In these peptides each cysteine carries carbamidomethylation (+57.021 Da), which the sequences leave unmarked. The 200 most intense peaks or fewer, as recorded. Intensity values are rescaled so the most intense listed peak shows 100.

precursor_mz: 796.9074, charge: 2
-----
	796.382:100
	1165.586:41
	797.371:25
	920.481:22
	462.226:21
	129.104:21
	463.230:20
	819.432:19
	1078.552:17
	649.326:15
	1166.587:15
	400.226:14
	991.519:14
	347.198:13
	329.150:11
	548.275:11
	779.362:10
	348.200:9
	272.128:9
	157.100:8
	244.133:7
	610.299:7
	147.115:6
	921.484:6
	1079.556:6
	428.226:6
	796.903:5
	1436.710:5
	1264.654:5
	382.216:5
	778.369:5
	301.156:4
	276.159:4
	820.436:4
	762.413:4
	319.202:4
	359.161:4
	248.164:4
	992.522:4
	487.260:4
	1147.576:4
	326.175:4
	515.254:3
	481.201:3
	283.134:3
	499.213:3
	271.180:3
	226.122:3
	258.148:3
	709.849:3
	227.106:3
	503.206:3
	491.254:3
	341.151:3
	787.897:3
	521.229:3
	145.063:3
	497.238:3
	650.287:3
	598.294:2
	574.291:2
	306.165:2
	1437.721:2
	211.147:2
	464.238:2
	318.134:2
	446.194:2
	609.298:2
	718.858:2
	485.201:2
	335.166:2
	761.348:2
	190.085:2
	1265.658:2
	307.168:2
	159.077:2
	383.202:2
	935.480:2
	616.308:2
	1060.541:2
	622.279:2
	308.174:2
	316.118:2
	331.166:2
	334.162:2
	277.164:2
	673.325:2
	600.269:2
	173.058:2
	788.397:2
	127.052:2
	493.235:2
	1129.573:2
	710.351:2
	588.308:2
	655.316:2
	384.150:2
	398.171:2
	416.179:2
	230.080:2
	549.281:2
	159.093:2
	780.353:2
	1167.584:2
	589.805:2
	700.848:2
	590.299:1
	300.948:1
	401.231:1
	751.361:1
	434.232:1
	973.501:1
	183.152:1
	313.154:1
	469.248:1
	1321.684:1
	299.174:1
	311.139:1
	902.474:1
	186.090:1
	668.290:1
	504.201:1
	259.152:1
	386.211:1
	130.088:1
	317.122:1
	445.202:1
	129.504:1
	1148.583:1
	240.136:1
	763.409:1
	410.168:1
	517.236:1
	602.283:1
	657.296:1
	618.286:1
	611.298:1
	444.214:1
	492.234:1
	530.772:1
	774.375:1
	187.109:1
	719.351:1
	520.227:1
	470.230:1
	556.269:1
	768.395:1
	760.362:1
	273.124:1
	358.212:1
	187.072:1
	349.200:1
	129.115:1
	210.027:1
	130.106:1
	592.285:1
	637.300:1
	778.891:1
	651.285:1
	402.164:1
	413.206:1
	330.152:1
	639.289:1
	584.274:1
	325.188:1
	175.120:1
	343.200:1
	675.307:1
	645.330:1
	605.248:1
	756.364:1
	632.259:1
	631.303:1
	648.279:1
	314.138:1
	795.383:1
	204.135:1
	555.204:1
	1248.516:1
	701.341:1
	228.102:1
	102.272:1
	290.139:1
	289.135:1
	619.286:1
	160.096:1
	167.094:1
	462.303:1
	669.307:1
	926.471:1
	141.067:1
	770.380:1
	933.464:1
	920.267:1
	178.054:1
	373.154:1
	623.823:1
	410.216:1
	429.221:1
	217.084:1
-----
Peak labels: 129.104 -> a2; 130.088 -> y1-NH3; 141.067 -> int(SA-H2O); 145.063 -> int(N(deam)G-CO); 147.115 -> y1; 157.100 -> b2; 159.077 -> int(SA); 173.058 -> int(N(deam)G); 187.072 -> int(DA); 187.109 -> int(VS); 230.080 -> int(GGD); 244.133 -> a3; 248.164 -> y2; 272.128 -> b3; 301.156 -> a4; 311.139 -> b4-H2O; 319.202 -> y3; 329.150 -> b4; 330.152 -> b4 isotope; 331.166 -> int(GVSS); 343.200 -> int(ATGL); 359.161 -> int(N(deam)GVS); 410.216 -> y9^2+; 434.232 -> y4; 487.260 -> y11-H2O^2+; 491.254 -> y5; 497.238 -> b6-H2O; 515.254 -> b6; 530.772 -> y12-H2O^2+; 548.275 -> y6; 549.281 -> y6 isotope; 574.291 -> y13-H2O^2+; 584.274 -> b7-H2O; 602.283 -> b7; 623.823 -> y14-H2O^2+; 645.330 -> a8; 649.326 -> y7; 655.316 -> b8-H2O; 673.325 -> b8; 709.849 -> y16-H2O^2+; 710.351 -> y16-H2O^2+ isotope; 718.858 -> y16^2+; 756.364 -> b9-H2O; 762.413 -> y8; 768.395 -> y17^2+; 774.375 -> b9; 787.897 -> p-H2O^2+; 788.397 -> p-H2O^2+ isotope; 796.903 -> p^2+; 819.432 -> y9; 820.436 -> y9 isotope; 902.474 -> y10-H2O; 920.481 -> y10; 921.484 -> y10 isotope; 926.471 -> b11-H2O; 973.501 -> y11-H2O; 991.519 -> y11; 992.522 -> y11 isotope; 1060.541 -> y12-H2O; 1078.552 -> y12; 1079.556 -> y12 isotope; 1147.576 -> y13-H2O; 1148.583 -> y13-H2O isotope; 1165.586 -> y13; 1166.587 -> y13 isotope; 1167.584 -> y13 2nd isotope; 1264.654 -> y14; 1265.658 -> y14 isotope; 1321.684 -> y15; 1436.710 -> y16; 1437.721 -> y16 isotope
Ranking: {"GVN(deam)GVSSATGLTGGDATK": "99%"}
Modifications: deamidation on N3 | Chemical formula: C64H109N19O28 | Monoisotopic mass: 1591.7689 Da | Intensity explained: 46% | Measured neutral mass: 1591.800 Da | Order taken from the database: none

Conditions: Experimental condition: material: bacterial cells; medium: meat simulation medium; time: exponential growth phase. enzyme=trypsin. MS2 spectra: HCD, acquired on Q Exactive HF-X.